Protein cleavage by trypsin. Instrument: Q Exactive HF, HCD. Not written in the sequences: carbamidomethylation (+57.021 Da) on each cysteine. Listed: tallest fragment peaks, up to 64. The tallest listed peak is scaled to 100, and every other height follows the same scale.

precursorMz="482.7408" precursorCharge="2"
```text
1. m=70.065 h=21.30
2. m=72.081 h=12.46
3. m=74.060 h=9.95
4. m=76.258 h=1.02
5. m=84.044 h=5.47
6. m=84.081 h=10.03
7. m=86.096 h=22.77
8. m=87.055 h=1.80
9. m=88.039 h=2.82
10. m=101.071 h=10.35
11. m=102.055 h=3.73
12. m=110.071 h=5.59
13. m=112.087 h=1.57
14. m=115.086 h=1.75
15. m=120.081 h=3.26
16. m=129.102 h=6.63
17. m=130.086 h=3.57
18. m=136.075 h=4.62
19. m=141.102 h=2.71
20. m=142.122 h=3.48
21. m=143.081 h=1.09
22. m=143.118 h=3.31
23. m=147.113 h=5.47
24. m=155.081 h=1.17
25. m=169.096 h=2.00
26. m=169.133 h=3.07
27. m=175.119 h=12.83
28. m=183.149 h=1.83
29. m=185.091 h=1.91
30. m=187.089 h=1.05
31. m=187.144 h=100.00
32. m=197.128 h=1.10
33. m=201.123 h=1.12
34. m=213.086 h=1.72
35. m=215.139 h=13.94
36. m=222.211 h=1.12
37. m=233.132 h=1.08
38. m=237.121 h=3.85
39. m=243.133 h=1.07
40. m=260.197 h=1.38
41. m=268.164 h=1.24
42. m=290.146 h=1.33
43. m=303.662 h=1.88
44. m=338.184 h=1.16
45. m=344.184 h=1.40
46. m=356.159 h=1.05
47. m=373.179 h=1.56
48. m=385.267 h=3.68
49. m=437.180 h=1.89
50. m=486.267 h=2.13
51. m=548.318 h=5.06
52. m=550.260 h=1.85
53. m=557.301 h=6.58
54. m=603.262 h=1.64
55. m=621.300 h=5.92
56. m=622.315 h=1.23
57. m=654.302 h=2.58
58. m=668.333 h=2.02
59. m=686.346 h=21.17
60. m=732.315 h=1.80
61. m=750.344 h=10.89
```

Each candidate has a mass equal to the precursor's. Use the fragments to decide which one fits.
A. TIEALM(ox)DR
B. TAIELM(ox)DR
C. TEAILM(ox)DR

The answer is A, TIEALM(ox)DR. Counting the matched b and y ions gives 8 for A, 4 for B and 4 for C.

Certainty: 99%
Explained peaks: 187.144 is a2, 86.096 is immonium L/I, 686.346 is y6-CH4SO, 215.139 is b2, 175.119 is y1, 750.344 is y6, 74.060 is a1, 557.301 is y5-CH4SO, 621.300 is y5, 84.044 is immonium E-H2O, 102.055 is immonium E, 88.039 is immonium D, 486.267 is y4-CH4SO, 437.180 is y3, 550.260 is y4, 112.087 is immonium R-NH3, 344.184 is b3, 290.146 is y2, 197.128 is b2-H2O, 243.133 is IE internal